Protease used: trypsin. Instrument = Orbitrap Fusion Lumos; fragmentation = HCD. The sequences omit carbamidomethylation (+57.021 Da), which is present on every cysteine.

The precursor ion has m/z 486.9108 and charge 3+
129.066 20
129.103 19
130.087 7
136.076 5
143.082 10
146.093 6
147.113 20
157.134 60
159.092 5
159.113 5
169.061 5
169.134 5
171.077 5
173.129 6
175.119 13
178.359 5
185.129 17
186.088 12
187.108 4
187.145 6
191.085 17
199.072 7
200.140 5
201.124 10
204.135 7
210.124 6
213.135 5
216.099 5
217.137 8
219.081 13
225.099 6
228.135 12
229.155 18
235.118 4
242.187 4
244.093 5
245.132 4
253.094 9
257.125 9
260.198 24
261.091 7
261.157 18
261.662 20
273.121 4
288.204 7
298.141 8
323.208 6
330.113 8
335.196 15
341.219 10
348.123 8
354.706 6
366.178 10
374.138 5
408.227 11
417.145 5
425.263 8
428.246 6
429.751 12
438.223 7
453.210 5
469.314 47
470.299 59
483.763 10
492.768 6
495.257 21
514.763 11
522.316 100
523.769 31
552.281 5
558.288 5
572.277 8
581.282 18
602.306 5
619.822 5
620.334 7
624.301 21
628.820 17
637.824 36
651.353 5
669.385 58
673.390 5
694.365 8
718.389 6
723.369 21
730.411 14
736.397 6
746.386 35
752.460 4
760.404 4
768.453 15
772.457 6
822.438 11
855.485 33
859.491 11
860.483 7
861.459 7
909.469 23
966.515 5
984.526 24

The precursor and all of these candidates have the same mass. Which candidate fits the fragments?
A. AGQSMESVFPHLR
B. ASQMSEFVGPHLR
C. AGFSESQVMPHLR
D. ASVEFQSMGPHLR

Option A: AGQSMESVFPHLR.

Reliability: firm
Fragment assignments: 522.316 [y4], 669.385 [y5], 855.485 [y7], 984.526 [y8], 129.066 [b2], 261.662 [y4²⁺], 335.196 [y5²⁺], 768.453 [y6], 175.119 [y1], 483.763 [y8-H2O²⁺], 257.125 [b3], 348.123 [internal SME], 425.263 [y3], 330.113 [internal SME-H2O], 288.204 [y2], 492.768 [y8²⁺], 428.246 [y7²⁺], 213.135 [y3²⁺], 966.515 [y8-H2O], 558.288 [y9²⁺], 273.121 [internal GQS]
Probable second peptide in the scan: ALIDHSVVESFGGK, 3+, precursor 486.93. Ions: 147.113 [y1], 185.129 [b2], 204.135 [y2], 261.157 [y3], 408.227 [y4], 495.257 [y5], 624.301 [y6], 723.369 [y7], 736.397 [b7], 822.438 [y8], 909.469 [y9]